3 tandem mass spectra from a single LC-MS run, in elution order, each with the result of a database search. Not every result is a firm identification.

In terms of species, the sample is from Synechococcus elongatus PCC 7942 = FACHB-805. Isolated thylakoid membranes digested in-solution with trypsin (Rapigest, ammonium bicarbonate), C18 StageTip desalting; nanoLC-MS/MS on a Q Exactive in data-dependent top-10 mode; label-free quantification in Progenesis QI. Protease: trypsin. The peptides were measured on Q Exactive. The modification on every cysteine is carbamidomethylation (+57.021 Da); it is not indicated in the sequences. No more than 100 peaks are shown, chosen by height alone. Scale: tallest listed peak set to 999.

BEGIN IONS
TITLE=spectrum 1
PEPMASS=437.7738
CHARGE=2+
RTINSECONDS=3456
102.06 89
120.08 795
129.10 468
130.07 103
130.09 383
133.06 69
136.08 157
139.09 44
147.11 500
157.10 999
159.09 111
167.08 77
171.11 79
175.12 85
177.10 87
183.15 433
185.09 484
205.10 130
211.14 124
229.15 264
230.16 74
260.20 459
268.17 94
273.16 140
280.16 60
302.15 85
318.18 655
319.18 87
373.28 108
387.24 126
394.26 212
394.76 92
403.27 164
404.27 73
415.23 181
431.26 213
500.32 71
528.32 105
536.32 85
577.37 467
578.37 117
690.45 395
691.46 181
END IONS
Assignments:
147.11: y1 +K
260.20: y2 +L
373.28: y3 +I
577.37: y5 +GF
690.45: y6 +L
394.26: y7++ +P
185.09: b2 +SP
129.10: y1-H2O
130.09: y1-NH3
167.08: b2-H2O
280.16: b3-H2O
157.10: a2
171.11: int LG
177.10: int GF-CO
183.15: int PL-CO
205.10: int GF
211.14: int PL
268.17: int PLG
318.18: int LGF
415.23: int PLGF
431.26: int LGFI
528.32: int PLGFI
120.08: immonium F
319.18: int LGF M+1
394.76: y7++ M+1
578.37: y5 M+1
691.46: y6 M+1
Hits: {"SPLGFILK": "very likely, 95%"}
Mods: none
Mass error: +0.8 ppm
Bond coverage: 6 of 7
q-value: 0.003

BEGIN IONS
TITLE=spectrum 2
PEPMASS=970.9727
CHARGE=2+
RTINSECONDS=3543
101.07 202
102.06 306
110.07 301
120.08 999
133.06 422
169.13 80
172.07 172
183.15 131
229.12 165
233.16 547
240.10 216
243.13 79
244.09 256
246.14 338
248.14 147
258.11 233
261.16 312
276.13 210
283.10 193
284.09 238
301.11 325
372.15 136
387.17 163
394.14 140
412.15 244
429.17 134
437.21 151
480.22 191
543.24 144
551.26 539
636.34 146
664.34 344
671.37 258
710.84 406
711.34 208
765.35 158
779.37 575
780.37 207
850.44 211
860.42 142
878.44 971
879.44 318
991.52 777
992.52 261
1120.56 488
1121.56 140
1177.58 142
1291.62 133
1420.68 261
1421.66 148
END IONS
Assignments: none
Hits: no confident match

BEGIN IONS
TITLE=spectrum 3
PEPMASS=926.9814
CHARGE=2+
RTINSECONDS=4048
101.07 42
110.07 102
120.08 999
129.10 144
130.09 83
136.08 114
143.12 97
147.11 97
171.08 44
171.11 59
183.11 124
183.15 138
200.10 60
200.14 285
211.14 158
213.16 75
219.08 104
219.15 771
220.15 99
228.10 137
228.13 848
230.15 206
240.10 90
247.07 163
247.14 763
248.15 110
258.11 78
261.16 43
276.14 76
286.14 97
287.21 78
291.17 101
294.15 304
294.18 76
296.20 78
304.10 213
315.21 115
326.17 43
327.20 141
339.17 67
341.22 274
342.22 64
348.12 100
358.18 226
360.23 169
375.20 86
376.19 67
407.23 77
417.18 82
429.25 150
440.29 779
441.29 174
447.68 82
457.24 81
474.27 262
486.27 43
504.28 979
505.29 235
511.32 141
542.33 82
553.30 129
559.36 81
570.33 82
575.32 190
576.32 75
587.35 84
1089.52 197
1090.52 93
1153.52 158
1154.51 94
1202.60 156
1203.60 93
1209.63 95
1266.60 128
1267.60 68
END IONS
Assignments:
147.11: y1 +K
294.15: y2 +M(ox)
407.23: y3 +L
504.28: y4 +P
575.32: y5 +A
1153.52: y10
1266.60: y11 +L
247.14: b2 +FV
360.23: b3 +L
474.27: b4 +N
587.35: b5 +I
129.10: y1-H2O
130.09: y1-NH3
230.15: y2-CH4SO
276.14: y2-H2O
440.29: y4-CH4SO
486.27: y4-H2O
511.32: y5-CH4SO
1089.52: y10-CH4SO
1202.60: y11-CH4SO
457.24: b4-NH3
570.33: b5-NH3
219.15: a2
559.36: a5
143.12: int LG-CO
171.11: int LG
183.15: int PL-CO
200.14: int LN-CO
211.14: int PL
213.16: int VL
228.13: int LN
327.20: int VLN
341.22: int LNI
358.18: int PLM(ox)
120.08: immonium F
136.08: immonium Y
220.15: a2 M+1
248.15: b2 M+1
342.22: int LNI M+1
441.29: y4-CH4SO M+1
505.29: y4 M+1
576.32: y5 M+1
1090.52: y10-CH4SO M+1
1154.51: y10 M+1
1203.60: y11-CH4SO M+1
1267.60: y11 M+1
Hits: {"FVLNILGEDNYAPLM(ox)K": "near certain, 99%"}
Mods: oxidation on M15
Mass error: +2.3 ppm
Bond coverage: 10 of 15
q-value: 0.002